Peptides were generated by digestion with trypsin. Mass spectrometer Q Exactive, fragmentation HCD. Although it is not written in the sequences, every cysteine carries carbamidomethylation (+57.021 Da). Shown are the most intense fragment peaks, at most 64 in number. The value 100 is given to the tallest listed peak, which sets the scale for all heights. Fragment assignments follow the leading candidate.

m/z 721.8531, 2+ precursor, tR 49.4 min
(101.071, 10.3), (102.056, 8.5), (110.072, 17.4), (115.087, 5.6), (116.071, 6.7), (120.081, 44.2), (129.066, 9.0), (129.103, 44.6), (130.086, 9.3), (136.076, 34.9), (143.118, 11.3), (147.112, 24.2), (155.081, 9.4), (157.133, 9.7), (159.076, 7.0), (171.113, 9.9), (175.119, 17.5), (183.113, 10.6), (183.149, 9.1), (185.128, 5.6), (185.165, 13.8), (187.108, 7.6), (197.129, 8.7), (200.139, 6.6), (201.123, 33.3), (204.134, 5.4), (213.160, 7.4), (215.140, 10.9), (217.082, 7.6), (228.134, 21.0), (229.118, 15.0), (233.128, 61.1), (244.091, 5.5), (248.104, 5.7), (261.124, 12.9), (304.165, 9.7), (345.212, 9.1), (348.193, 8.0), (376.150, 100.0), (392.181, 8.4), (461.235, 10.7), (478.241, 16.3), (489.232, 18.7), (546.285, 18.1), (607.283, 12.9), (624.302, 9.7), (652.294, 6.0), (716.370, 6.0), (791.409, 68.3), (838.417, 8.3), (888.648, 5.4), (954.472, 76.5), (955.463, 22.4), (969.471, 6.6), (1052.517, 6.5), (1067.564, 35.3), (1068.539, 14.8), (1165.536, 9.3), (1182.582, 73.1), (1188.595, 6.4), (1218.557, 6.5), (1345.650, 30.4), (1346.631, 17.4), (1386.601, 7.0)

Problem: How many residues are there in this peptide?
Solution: It has 12 residues.

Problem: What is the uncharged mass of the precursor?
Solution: Evaluating 2 × (m/z − 1.00728) gives 1441.692 Da.

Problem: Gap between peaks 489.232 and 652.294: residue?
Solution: The gap equals 163.062 and corresponds to tyrosine (Y), which has a residue mass of 163.063.

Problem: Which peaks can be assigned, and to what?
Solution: y1 (175.12); y4 (478.24); y5 (607.28); y7 (791.41); y8 (954.47); y9 (1067.56); y10 (1182.58); y11 (1345.65); b2 (261.12); b3 (376.15); b4 (489.23); b5 (652.29); a2 (233.13); a5 (624.30); int AL-CO (157.13); int AL (185.13); int DL-CO (201.12); int DL (229.12); int LYA (348.19); int YDL (392.18); imm. E (102.06); imm. Y (136.08)

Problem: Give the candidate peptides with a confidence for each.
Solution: PYDLYALETAMR 99%

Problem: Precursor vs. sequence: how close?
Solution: +0.3 ppm, based on a calculated m/z of 721.8529.

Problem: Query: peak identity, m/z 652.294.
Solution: m/z 652.294: b5, the first 5 residues (PYDLY), charge 1+.

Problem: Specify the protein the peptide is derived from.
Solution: Electron transfer flavoprotein small subunit (ANACAC_01351, B0MCQ9, Anaerostipes caccae), residues 60 to 71.